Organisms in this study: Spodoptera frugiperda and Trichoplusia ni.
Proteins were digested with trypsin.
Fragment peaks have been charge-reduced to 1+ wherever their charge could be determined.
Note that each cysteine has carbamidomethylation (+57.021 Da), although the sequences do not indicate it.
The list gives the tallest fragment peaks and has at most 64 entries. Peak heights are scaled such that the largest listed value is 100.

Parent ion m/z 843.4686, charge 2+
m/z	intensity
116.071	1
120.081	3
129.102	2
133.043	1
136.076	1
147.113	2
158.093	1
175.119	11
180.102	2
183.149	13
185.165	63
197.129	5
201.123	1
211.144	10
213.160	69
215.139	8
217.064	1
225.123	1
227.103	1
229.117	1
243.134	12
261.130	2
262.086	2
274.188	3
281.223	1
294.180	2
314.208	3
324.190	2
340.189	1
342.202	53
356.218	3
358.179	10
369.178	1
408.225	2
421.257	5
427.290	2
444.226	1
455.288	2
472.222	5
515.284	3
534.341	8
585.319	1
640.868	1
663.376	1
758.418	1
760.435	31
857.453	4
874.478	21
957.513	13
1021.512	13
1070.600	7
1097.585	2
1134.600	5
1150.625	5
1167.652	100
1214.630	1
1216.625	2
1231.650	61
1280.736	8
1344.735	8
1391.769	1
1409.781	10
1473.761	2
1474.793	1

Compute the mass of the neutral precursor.
A neutral mass of 1684.923 Da follows from (m/z − 1.00728) × 2.

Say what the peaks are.
F immonium 120.08; y1-NH3 158.09; y1 175.12; int LP-CO 183.15; a2 185.17; int LP 211.14; b2 213.16; int IE-CO 215.14; int IE-H2O 225.12; int PE 227.10; int IE 243.13; int M(ox)N 262.09; y2 274.19; a3 314.21; b3-H2O 324.19; int ELP 340.19; b3 342.20; int IEL 356.22; int PLM(ox) 358.18; y3 421.26; a4 427.29; b4 455.29; int PLM(ox)N 472.22; y4 534.34; y5 663.38; y6 760.44; y7-NH3 857.45; y7 874.48; y8-CH4SO 957.51; y8 1021.51; y9-CH4SO 1070.60; y9 1134.60; y10-CH4SO 1167.65; y10-NH3 1214.63; y10 1231.65; y11-CH4SO 1280.74; y11 1344.74; y12-CH4SO 1409.78

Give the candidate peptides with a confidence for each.
VIELPLM(ox)NPELFVR 0.99

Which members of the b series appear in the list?
b2, b3 and b4.

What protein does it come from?
SFRICE_025319 (SFRICE_025319, A0A2H1WKA2, Spodoptera frugiperda), residues 167 to 180 (shared; other genes: 2).

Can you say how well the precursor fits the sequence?
Referenced to the computed m/z of 843.4684, the error is +0.3 ppm.